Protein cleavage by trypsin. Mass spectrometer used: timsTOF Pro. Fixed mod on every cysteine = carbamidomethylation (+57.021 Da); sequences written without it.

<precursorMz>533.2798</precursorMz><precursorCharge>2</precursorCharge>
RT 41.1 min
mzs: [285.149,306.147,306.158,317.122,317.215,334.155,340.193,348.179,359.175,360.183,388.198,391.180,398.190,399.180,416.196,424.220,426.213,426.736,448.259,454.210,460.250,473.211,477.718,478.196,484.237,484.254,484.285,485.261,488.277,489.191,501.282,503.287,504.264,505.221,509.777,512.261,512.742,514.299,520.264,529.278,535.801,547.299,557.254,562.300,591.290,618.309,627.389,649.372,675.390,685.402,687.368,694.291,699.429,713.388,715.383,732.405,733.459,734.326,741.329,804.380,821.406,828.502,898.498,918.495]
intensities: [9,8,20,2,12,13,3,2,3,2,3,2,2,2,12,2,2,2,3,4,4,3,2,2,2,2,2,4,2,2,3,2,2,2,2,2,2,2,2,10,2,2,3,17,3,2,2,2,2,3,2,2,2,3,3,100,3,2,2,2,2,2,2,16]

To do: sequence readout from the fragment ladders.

Converting the precursor at m/z 533.2798 (2+) to neutral mass gives 1064.545 Da.

y series (read from the C-terminus; start 19.018, water plus a proton):
y ion 317.215: +298.197 = an unassigned stretch
y ion 448.259: +131.044 = M
y ion 562.300: +114.041 = N
y ion 675.390: +113.090 = L/I
y ion 732.405: +57.015 = G
y ion 918.495: +186.090 = W
MH+ minus the last y ion: 147.06 = F

b series read N-terminus first; origin at a proton (1.007):
b2 334.155: +333.148 = a gap that could be F + W
b3 391.180: +57.025 = G
b4 504.264: +113.084 = L/I
b5 618.309: +114.045 = N

That gives FWGLNM{298.197}; these steps do not settle the rest. L = Leu or Ile.

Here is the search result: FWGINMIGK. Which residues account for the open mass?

IGK accounts for the 298.197 gap (calc. 298.200).
Total: 1064.548 Da calculated, 1064.545 Da from the precursor.

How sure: 99%
Interpreted peaks: 306.158 [a(2)], 317.215 [y(3)], 334.155 [b(2)], 359.175 [internal-INM], 391.180 [b(3)], 416.196 [internal-GINM], 448.259 [y(4)], 504.264 [b(4)], 562.300 [y(5)], 618.309 [b(5)], 675.390 [y(6)], 715.383 [y(7)-NH3], 732.405 [y(7)], 918.495 [y(8)]